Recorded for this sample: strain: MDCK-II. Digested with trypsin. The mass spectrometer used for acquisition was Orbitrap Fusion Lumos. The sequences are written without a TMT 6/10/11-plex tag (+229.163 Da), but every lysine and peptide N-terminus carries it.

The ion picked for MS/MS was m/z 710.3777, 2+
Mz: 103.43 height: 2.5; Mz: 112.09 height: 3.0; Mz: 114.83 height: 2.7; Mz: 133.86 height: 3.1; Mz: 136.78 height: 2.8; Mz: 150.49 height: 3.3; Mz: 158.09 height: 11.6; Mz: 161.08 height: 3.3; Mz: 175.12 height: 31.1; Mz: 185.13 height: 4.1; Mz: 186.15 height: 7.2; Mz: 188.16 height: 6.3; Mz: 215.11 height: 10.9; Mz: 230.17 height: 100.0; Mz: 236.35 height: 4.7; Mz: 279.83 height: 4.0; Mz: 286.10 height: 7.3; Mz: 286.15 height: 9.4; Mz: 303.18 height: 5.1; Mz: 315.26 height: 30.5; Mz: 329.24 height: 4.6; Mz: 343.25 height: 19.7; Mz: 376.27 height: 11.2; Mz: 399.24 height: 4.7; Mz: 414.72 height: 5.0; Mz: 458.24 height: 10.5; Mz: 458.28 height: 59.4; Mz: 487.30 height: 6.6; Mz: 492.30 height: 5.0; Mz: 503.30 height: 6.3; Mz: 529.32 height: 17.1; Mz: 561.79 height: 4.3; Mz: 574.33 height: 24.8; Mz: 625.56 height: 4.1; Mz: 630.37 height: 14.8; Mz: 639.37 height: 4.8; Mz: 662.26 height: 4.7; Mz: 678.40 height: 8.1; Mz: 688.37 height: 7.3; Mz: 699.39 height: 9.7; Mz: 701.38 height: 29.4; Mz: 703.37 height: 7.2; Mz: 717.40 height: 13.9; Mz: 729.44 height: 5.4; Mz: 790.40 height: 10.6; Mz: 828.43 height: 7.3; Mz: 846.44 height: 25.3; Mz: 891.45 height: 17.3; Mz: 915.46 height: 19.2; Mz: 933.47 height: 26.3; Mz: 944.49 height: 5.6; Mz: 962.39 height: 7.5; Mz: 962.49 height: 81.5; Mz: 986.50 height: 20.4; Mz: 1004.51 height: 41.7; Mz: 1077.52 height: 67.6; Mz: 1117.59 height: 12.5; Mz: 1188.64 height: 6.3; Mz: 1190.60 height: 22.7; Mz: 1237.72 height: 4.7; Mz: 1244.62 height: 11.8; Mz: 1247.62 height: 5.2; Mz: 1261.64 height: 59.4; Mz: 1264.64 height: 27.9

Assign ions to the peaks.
[(175.12, "y1"), (303.18, "y3"), (487.30, "y5"), (574.33, "y6"), (703.37, "y7"), (790.40, "y8"), (891.45, "y9"), (962.49, "y10"), (1077.52, "y11"), (343.25, "b1"), (458.28, "b2"), (529.32, "b3"), (630.37, "b4"), (717.40, "b5"), (846.44, "b6"), (933.47, "b7"), (1004.51, "b8"), (1117.59, "b9"), (1188.64, "b10"), (158.09, "y1-NH3"), (215.11, "y2-NH3"), (286.15, "y3-NH3"), (399.24, "y4-NH3"), (944.49, "y10-H2O"), (699.39, "b5-H2O"), (828.43, "b6-H2O"), (915.46, "b7-H2O"), (986.50, "b8-H2O"), (315.26, "a1"), (701.38, "precursor-H2O(2+)"), (185.13, "int(AL)"), (112.09, "immonium R-NH3"), (230.17, "intact tag")]

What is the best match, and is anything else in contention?
IDATSESALAGR (90%)

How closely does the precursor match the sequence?
The m/z calculates to 710.3857, so the error is -11.2 ppm.

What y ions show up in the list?
y1, y3, y5, y6, y7, y8, y9, y10 and y11.

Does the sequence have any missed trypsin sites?
Zero missed sites.

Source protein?
Protein disulfide-isomerase A4 (PDIA4, A0A8I3RYV6), residues 117 to 128 (shared; other genes: 4).